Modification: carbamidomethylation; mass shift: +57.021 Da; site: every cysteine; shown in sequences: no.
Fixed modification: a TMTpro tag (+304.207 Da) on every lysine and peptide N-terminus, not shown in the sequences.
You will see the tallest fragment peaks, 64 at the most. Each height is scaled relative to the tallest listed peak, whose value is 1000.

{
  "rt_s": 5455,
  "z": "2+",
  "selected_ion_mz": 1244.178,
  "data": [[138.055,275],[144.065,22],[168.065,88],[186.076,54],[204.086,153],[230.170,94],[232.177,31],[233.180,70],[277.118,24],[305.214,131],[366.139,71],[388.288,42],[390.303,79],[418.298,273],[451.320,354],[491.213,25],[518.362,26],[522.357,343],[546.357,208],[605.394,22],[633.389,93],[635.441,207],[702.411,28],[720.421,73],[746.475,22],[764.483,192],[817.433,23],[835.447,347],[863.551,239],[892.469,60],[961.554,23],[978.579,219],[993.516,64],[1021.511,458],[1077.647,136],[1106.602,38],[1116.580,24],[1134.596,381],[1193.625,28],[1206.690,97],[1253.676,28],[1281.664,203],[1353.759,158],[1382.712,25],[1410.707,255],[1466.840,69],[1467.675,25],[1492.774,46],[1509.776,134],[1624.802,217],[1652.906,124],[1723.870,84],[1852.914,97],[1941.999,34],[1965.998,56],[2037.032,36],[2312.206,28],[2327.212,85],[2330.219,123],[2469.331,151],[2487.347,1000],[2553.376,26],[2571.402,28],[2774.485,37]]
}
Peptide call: LQSSDGEIFEVDVEIAK (secure, 99%)
Bonds covered: 16 of 16; Measured neutral mass: 2486.341 Da; Residues whose order the peaks leave open: none
Annotated peaks: 277.118 = internal FE; 305.214 = intact tag; 390.303 = a1; 418.298 = b1; 451.320 = y1; 491.213 = internal FEVD; 518.362 = a2; 522.357 = y2; 546.357 = b2; 605.394 = a3; 633.389 = b3; 635.441 = y3; 702.411 = b4-H2O; 720.421 = b4; 746.475 = y4-H2O; 764.483 = y4; 817.433 = b5-H2O; 835.447 = b5; 863.551 = y5; 892.469 = b6; 961.554 = y6-NH3; 978.579 = y6; 993.516 = a7; 1021.511 = b7; 1077.647 = y7; 1106.602 = a8; 1116.580 = b8-H2O; 1134.596 = b8; 1206.690 = y8; 1253.676 = a9; 1281.664 = b9; 1353.759 = y9; 1382.712 = a10; 1410.707 = b10; 1466.840 = y10; 1509.776 = b11; 1624.802 = b12; 1652.906 = y12; 1723.870 = b13; 1852.914 = b14; 1941.999 = y15; 1965.998 = b15; 2037.032 = b16; 2487.347 = prec

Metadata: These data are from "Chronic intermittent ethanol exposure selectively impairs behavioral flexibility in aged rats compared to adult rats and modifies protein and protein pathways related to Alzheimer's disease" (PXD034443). In terms of species, the sample is from Rattus norvegicus. The sample: material: hippocampus; time: aged (70 weeks old at start); tmt mix: ethanol gavage and water gavage rats; fraction: 18. Digestion of the proteins employed trypsin. Source instrument: Q Exactive HF.